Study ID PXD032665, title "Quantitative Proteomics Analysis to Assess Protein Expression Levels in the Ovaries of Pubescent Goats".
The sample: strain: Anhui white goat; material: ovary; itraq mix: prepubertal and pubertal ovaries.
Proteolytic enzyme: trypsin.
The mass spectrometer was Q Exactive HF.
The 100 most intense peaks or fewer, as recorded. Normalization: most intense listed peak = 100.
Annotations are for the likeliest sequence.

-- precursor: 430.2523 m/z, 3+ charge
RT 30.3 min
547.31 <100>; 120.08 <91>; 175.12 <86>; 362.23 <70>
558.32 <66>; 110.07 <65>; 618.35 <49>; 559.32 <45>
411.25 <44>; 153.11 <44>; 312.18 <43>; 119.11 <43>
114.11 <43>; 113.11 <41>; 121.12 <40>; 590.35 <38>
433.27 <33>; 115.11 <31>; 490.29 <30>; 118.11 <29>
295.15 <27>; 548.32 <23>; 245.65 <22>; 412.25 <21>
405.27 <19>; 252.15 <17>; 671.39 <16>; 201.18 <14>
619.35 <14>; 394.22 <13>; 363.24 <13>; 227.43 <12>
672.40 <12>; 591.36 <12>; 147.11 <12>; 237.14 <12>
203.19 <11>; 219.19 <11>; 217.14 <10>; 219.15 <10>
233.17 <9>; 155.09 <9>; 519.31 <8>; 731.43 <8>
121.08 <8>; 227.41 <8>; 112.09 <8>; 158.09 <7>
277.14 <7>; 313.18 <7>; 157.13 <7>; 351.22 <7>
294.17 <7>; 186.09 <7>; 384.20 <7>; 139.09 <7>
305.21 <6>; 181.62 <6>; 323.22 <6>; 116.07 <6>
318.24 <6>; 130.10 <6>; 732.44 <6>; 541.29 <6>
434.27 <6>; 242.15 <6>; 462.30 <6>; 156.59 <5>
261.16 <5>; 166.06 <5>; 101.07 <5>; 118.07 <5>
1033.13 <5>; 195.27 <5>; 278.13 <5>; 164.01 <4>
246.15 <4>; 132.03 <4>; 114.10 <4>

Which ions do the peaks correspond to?
  175.12 y(1)
  312.18 y(2)
  156.59 y(2)++
  411.25 y(3)
  558.32 y(4)
  671.39 y(5)
  362.23 b(1)
  433.27 b(2)
  490.29 b(3)
  547.31 b(4)
  618.35 b(5)
  731.43 b(6)
  158.09 y(1)-NH3
  294.17 y(2)-H2O
  295.15 y(2)-NH3
  394.22 y(3)-NH3
  541.29 y(4)-NH3
  405.27 a(2)
  462.30 a(3)
  590.35 a(5)
  186.09 internal AGG
  237.14 internal VH
  242.15 internal GAL
  384.20 internal FVH
  110.07 immonium H
  112.09 immonium R-NH3
  113.11 reporter ion
  114.10 reporter ion
  114.11 reporter ion
  115.11 reporter ion
  118.11 reporter ion
  119.11 reporter ion
  121.12 reporter ion
  313.18 y(2) isotope
  363.24 b(1) isotope
  412.25 y(3) isotope
  434.27 b(2) isotope
  548.32 b(4) isotope
  559.32 y(4) isotope
  591.36 a(5) isotope
  619.35 b(5) isotope
  672.40 y(5) isotope

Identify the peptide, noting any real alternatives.
  (+304.21)-GAGGALFVHR [0.99]

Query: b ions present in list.
b1, b2, b3, b4, b5 and b6.

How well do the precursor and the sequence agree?
Calc. m/z 430.2524, error -0.3 ppm.

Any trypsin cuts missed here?
No, none.

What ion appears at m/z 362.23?
Assignment for m/z 362.23: b(1), i.e. the first residue (G), charge 1+.